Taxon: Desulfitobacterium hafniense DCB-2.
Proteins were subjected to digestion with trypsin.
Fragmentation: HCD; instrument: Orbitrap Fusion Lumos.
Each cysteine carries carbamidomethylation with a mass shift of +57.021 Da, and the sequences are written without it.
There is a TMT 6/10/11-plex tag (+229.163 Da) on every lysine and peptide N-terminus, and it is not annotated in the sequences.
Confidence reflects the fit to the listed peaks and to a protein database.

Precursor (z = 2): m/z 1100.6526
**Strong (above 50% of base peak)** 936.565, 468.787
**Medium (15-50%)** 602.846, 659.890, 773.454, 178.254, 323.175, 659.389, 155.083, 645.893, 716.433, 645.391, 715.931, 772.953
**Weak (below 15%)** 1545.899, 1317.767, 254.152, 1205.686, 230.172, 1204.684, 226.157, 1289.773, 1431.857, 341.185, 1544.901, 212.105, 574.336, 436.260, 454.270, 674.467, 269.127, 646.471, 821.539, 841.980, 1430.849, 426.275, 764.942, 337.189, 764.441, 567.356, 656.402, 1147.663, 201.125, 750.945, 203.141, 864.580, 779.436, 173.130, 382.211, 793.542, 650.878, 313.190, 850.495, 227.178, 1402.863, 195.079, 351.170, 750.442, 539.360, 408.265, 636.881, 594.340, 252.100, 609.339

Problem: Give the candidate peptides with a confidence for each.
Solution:
1) SKFDPNGILNPGVSLLA | high, 99%

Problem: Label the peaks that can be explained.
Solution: b4 (936.57), b8++ (659.39), b9++ iso1 (716.43), b9++ (715.93), b10++ (772.95), b10 iso1 (1545.90), b8 (1317.77), int. PGV (254.15), b7 iso1 (1205.69), cleaved tag (230.17), b7 (1204.68), a8 (1289.77), int. PGVS (341.19), b10 (1544.90), int. PGVSL (454.27), b2 (674.47), int. PNG (269.13), a2 (646.47), b3 (821.54), b9 (1430.85), b10-NH3++ iso1 (764.94), b10-NH3++ (764.44), int. PGVSLL (567.36), y7 (656.40), b6 (1147.66), y2 (203.14), int. PNGI (382.21), a3 (793.54), b8-NH3++ (650.88), a9 (1402.86), int. PNGILN (609.34)

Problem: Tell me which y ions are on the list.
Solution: y2 and y7.

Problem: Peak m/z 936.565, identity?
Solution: The identity of the m/z 936.565 peak is b4: the first 4 residues (SKFD), charge 1+.

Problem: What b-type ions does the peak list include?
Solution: b2, b3, b4, b6, b7, b8, b9 and b10.

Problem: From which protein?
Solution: FAD linked oxidase domain protein (Dhaf_4383, B8FVI6), residues 414 to 430.